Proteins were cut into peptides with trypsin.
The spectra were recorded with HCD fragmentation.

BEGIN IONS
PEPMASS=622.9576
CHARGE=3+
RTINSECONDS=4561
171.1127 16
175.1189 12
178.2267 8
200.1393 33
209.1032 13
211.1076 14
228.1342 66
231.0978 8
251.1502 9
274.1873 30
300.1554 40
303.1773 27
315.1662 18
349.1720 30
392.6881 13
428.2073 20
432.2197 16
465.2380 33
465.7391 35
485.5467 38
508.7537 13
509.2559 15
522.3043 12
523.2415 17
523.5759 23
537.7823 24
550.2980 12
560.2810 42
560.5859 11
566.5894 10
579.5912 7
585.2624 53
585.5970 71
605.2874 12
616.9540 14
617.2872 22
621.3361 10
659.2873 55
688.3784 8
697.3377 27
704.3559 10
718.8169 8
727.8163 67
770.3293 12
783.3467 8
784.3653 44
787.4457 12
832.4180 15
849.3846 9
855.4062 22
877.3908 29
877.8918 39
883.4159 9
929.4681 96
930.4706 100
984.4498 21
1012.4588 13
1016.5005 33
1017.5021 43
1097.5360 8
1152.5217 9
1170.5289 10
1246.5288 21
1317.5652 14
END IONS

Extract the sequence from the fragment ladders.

For the precursor at m/z 622.9576 in charge state 3+, the neutral mass is 1865.851 Da.

y series | from C-terminus | start H2O + H+ (19.018):
y1 175.1189: +156.1011 = R
y2 303.1773: +128.0584 = Q
y3 432.2197: +129.0424 = E
y4 560.2810: +128.0613 = Q
y5 697.3377: +137.0567 = H
y6 784.3653: +87.0276 = S
y7 855.4062: +71.0409 = A
y8 984.4498: +129.0436 = E
y9 1097.5360: +113.0862 = L/I
y10 1246.5288: +148.9928 = C(+45.99)
y11 1317.5652: +71.0364 = A
What remains between the final y ion and the whole peptide (MH+)? 549.29 = an unassigned stretch

b ions, from the N-terminus, starting at a proton (1.007):
b2 171.1127: +170.1054 = possibly A + V, or G + L/I (order not shown)
b3 300.1554: +129.0427 = E
b5 550.2980: +250.1426 = possibly H + L/I (order not shown)
b6 621.3361: +71.0381 = A
b7 770.3293: +148.9932 = C(+45.99)
b8 883.4159: +113.0866 = L/I
b9 1012.4588: +129.0429 = E
b11 1170.5289: +158.0701 = possibly A + S, or G + T (order not shown)

What the steps support is <gap 170.1054>E<gap 250.1426>AC[Methylthio]LEASHQEQR; they leave the rest open. L = Leu or Ile.

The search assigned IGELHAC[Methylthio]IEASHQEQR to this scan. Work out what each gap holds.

170.1054: IG, 170.106 by calculation
250.1426: LH, 250.143 by calculation
Peptide mass: 1865.851 Da (calculated).

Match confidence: 99%
Fragment matches:
m/z 175.1189: y1 +R
m/z 303.1773: y2 +Q
m/z 432.2197: y3 +E
m/z 560.2810: y4 +Q
m/z 697.3377: y5 +H
m/z 349.1720: y5²⁺
m/z 784.3653: y6 +S
m/z 392.6881: y6²⁺
m/z 855.4062: y7 +A
m/z 428.2073: y7²⁺
m/z 984.4498: y8 +E
m/z 1097.5360: y9 +I
m/z 1246.5288: y10 +C[Methylthio]
m/z 1317.5652: y11 +A
m/z 659.2873: y11²⁺
m/z 727.8163: y12²⁺ +H
m/z 523.2415: y13³⁺ +L
m/z 877.3908: y15²⁺ +GE
m/z 585.2624: y15³⁺
m/z 171.1127: b2 +IG
m/z 300.1554: b3 +E
m/z 550.2980: b5 +LH
m/z 621.3361: b6 +A
m/z 770.3293: b7 +C[Methylthio]
m/z 883.4159: b8 +I
m/z 1012.4588: b9 +E
m/z 1170.5289: b11 +AS
m/z 718.8169: y12-H2O²⁺
m/z 1152.5217: b11-H2O
m/z 522.3043: a5
m/z 616.9540: p-H2O³⁺
m/z 617.2872: p-NH3³⁺
m/z 209.1032: int. HA
m/z 251.1502: int. LH
m/z 523.5759: y13³⁺ M+1
m/z 585.5970: y15³⁺ M+1
m/z 877.8918: y15²⁺ M+1